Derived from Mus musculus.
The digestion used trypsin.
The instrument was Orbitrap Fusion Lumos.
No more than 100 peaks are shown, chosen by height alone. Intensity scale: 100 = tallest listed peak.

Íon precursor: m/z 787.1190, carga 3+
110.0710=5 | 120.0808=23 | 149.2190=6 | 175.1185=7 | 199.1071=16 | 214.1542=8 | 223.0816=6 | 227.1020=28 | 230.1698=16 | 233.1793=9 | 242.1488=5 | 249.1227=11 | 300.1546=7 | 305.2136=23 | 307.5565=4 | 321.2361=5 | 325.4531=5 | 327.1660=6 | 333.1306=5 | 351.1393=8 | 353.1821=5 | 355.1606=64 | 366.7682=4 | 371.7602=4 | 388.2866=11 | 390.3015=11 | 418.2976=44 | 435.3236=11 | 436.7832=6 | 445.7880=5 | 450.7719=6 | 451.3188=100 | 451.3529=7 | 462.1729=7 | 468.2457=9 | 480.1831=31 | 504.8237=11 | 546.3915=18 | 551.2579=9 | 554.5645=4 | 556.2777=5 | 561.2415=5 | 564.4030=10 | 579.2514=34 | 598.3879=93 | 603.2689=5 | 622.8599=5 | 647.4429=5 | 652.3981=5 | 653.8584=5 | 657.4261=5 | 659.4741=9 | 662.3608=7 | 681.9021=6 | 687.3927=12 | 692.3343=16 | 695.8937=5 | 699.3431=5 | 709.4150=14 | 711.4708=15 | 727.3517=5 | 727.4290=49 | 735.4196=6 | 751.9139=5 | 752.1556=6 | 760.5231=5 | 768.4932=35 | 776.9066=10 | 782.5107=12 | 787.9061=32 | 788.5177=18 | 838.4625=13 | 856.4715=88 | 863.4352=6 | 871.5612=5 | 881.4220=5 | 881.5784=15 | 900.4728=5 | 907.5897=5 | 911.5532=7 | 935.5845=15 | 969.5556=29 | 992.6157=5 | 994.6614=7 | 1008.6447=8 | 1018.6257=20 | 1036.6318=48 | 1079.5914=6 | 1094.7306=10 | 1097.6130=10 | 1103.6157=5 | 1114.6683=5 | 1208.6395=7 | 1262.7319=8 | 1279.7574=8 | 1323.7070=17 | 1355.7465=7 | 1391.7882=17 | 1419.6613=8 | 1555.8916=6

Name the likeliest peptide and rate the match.
1. IK[+304.2071]IEFTPEQIEEFK[+304.2071] (confidence 0.99)

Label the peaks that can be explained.
451.3188 [y1], 598.3879 [y2], 856.4715 [y4], 355.1606 [PEQ internal], 727.4290 [y3], 1036.6318 [b6], 969.5556 [y5], 227.1020 [PE internal], 305.2136 [cleaved tag], 120.0808 [imm. F], 1018.6257 [b6-H2O], 546.3915 [b2], 1323.7070 [y8], 199.1071 [TP internal], 935.5845 [b5], 709.4150 [y3-H2O], 838.4625 [y4-H2O], 249.1227 [FT internal], 1097.6130 [y6], 659.4741 [b3], 468.2457 [PEQI internal], 214.1542 [QI-CO internal], 1008.6447 [a6], 1262.7319 [b8], 662.3608 [y8²⁺], 1208.6395 [y7-H2O], 321.2361 [b3-H2O²⁺], 695.8937 [b9²⁺], 242.1488 [QI internal], 907.5897 [a5], 622.8599 [b8-H2O²⁺]

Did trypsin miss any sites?
The enzyme failed to cut after K2, giving a count of 1.

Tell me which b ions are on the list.
b2, b3, b5, b6, b8 and b9.

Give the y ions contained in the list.
y1, y2, y3, y4, y5, y6 and y8.